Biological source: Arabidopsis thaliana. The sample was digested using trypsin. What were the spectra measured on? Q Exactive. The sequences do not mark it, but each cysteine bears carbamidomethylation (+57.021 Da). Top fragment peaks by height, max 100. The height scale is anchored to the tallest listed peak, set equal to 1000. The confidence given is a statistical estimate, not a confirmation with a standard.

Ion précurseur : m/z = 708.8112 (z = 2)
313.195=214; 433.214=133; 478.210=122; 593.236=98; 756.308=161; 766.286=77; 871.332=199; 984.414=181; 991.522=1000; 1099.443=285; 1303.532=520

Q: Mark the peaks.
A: [(1303.532, "y11"), (1099.443, "y9"), (871.332, "y7"), (984.414, "y8"), (756.308, "y6"), (433.214, "b4"), (478.210, "y4"), (593.236, "y5")]

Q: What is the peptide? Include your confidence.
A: IGFDLDYDEKDS (99%)

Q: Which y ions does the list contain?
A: y4, y5, y6, y7, y8, y9 and y11.

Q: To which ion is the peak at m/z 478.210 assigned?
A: The peak at m/z 478.210 is y4: the last 4 residues (EKDS), charge 1+.